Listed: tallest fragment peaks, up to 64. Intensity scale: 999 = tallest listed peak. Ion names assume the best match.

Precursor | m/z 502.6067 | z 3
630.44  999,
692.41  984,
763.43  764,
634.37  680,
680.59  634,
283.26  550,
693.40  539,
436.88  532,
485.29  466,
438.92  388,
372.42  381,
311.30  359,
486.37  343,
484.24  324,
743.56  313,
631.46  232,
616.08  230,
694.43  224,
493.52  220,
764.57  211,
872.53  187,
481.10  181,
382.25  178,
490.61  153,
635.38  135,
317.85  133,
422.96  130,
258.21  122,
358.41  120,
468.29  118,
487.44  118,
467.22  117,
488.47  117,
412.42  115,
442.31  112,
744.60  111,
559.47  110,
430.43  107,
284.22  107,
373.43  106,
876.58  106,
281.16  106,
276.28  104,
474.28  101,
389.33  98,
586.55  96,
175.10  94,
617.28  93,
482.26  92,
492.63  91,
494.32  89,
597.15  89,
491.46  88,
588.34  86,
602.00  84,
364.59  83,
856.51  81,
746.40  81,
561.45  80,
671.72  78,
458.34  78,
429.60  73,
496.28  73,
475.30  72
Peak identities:
y2: 276.28
y3: 389.33
y5: 634.37
y5++: 317.85
y6: 763.43
y6++: 382.25
y7: 876.58
y7++: 438.92
b4: 412.42
b6: 630.44
b7: 743.56
b7++: 372.42
b8: 872.53
b8++: 436.88
b10++: 559.47
b11++: 616.08
b12++: 680.59
y2-H2O: 258.21
y6-NH3: 746.40
b6 iso1: 631.46
y5 iso1: 635.38
b7 iso1: 744.60
y6 iso1: 764.57
Peptide matches:
1) KGLLSMLEMNLEK: 99%
Elemental formula: C65H116N16O20S2
Matched intensity: 49%
Backbone bonds with an ion: 7 of 12
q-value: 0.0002

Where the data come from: Sample: Magallana gigas. Recorded for this sample: material: gill mitochondria; extract: phosphoprotein-enriched mitochondrial proteins. Protein cleavage by trypsin. MS2 resolution: low (0.5 m/z tolerance).